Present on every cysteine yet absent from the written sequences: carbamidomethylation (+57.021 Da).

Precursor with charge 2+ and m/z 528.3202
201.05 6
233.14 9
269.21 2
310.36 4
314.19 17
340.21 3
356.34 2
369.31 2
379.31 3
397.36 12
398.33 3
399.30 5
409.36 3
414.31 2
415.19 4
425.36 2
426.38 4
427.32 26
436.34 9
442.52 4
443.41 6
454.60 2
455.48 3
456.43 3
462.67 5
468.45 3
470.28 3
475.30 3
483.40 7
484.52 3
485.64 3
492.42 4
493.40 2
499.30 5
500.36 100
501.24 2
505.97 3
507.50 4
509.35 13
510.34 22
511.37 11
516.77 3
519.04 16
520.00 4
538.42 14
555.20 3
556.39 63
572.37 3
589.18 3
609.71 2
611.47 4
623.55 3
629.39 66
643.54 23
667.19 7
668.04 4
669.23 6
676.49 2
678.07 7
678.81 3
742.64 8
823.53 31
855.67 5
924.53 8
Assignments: 233.14 is y2 | 500.36 is y5 | 629.39 is y6 | 742.64 is y7 | 314.19 is b3 | 427.32 is b4 | 556.39 is b5 | 823.53 is b8 | 924.53 is b9 | 409.36 is b4-H2O | 538.42 is b5-H2O | 399.30 is a4 | 501.24 is y5 isotope
Peptide: SIIIEPGITL
Estimated confidence: almost certain
Mods: none; Formula: C49H86N10O15; Precursor mass error: -1.5 ppm; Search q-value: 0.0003; Protein: Uncharacterized protein YxbA (yxbA, P46325); Protein positions: 22-31; Organism: Bacillus subtilis; Peptide ends: one end was not made by the enzyme; Residues the ladder does not order: S1-I3, P6-I8

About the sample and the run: Sampled organism(s): Bacillus subtilis subsp. subtilis str. 168. The sample: strain: 168 trp+; material: cells (intracellular proteins); extract: Arg-C digest; method: LTQ Orbitrap Elite, CID. Fragmented using CID. Expect fragment mass errors of up to 0.5 m/z.